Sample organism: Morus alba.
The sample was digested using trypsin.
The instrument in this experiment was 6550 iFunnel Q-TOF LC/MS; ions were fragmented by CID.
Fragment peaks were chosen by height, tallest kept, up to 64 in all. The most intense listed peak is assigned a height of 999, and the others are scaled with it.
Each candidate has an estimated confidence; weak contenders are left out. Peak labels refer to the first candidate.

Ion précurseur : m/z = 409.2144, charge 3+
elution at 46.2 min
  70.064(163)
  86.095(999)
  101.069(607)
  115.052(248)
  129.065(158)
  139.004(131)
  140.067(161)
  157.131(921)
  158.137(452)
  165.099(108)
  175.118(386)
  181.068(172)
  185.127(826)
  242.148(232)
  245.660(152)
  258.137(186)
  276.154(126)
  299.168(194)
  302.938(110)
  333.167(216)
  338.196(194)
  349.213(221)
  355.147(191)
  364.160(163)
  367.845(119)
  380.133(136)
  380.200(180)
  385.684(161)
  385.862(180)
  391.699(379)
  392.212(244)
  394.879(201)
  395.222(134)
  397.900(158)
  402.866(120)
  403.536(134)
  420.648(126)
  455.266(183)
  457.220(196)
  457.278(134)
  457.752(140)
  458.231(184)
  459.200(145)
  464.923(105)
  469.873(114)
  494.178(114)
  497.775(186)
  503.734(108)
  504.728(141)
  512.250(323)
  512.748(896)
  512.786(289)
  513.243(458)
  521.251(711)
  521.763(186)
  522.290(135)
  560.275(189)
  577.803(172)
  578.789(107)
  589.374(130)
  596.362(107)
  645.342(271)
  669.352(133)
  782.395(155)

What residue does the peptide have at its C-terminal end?
R, that is, arginine.

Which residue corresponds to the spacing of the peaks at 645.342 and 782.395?
The peaks are 137.053 apart, matching histidine (H) with residue mass 137.059.

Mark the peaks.
y1 (175.118); y5 (645.342); y6 (782.395); y6(2+) (391.699); y7(2+) (457.220); y8(2+) (521.251); y9(2+) (577.803); b2 (185.127); y8-17(2+) (512.748); a2 (157.131); p-17(3+) (403.536); imm L/I (86.095); imm Q (101.069)

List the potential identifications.
ALQMHNGWIR
Conf.: very strong, 99%
Runners-up: -

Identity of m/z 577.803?
Assignment for m/z 577.803: y9(2+), i.e. the last 9 residues (LQMHNGWIR), charge 2+.